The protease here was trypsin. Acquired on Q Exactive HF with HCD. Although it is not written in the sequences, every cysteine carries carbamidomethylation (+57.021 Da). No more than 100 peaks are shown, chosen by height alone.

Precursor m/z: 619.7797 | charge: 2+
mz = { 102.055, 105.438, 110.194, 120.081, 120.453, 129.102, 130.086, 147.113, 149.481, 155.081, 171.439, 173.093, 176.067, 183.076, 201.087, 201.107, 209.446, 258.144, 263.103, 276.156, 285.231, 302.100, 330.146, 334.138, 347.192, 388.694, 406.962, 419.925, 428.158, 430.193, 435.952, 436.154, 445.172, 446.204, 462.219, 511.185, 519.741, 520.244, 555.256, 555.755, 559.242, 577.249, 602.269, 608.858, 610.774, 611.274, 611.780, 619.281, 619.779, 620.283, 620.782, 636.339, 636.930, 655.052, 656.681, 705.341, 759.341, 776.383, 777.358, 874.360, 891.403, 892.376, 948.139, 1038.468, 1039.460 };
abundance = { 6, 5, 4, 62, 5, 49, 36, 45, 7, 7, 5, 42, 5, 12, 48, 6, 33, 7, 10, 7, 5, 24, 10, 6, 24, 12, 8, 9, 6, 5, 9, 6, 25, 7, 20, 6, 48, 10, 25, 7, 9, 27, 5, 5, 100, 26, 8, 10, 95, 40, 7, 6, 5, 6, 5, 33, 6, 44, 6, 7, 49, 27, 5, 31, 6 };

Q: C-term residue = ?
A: Lysine, written K.

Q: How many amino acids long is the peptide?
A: 11 residues long.

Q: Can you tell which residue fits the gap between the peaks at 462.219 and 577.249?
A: The gap is 115.030, which matches aspartate (D), residue mass 115.027.

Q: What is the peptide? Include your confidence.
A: EAFDAKDDAEK
Probability correct: 0.99

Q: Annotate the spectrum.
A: 147.11 [y_1], 276.16 [y_2], 347.19 [y_3], 462.22 [y_4], 577.25 [y_5], 705.34 [y_6], 776.38 [y_7], 388.69 [y_7²⁺], 891.40 [y_8], 446.20 [y_8²⁺], 1038.47 [y_9], 519.74 [y_9²⁺], 555.26 [y_10²⁺], 201.09 [b_2], 892.38 [b_8], 129.10 [y_1-H2O], 130.09 [y_1-NH3], 258.14 [y_2-H2O], 559.24 [y_5-H2O], 183.08 [b_2-H2O], 330.15 [b_3-H2O], 445.17 [b_4-H2O], 759.34 [b_7-H2O], 874.36 [b_8-H2O], 102.06 [a_1], 173.09 [a_2], 610.77 [precursor-H2O²⁺], 619.78 [precursor²⁺], 263.10 [int. FD], 302.10 [int. DDA], 334.14 [int. AFD], 430.19 [int. DAKD], 120.08 [immonium F], 520.24 [y_9²⁺ 13C], 555.76 [y_10²⁺ 13C], 611.27 [precursor-H2O²⁺ 13C], 611.78 [precursor-H2O²⁺ 13C2], 620.28 [precursor²⁺ 13C], 620.78 [precursor²⁺ 13C2]

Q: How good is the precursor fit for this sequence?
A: m/z (calc) = 619.7804; error = -1.1 ppm.

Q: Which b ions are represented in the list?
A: b2 and b8.

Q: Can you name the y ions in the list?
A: y1, y2, y3, y4, y5, y6, y7, y8, y9 and y10.

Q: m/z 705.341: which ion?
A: m/z 705.341 = y_6; the last 6 residues (KDDAEK), charge 1+.